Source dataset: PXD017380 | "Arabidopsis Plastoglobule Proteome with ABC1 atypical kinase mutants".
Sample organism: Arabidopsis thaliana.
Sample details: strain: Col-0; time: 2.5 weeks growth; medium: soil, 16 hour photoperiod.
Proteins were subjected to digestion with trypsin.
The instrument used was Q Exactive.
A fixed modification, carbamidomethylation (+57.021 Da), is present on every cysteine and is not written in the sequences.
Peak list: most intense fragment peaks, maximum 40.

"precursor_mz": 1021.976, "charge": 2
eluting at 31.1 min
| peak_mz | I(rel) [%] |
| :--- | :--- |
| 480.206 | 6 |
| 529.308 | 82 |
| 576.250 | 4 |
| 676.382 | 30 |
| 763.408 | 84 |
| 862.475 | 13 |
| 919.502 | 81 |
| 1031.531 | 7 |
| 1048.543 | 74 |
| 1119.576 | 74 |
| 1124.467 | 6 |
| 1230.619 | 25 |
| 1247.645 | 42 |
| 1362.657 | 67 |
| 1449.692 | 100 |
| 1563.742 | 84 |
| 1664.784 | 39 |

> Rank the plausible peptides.
TYNTNSDQAEGVSFPVASR - near certain

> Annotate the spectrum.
{"b4": 480.206, "y5": 529.308, "b5-H2O": 576.250, "y6": 676.382, "y7": 763.408, "y8": 862.475, "y9": 919.502, "y10-NH3": 1031.531, "y10": 1048.543, "y11": 1119.576, "b10": 1124.467, "y12-NH3": 1230.619, "y12": 1247.645, "y13": 1362.657, "y14": 1449.692, "y15": 1563.742, "y16": 1664.784}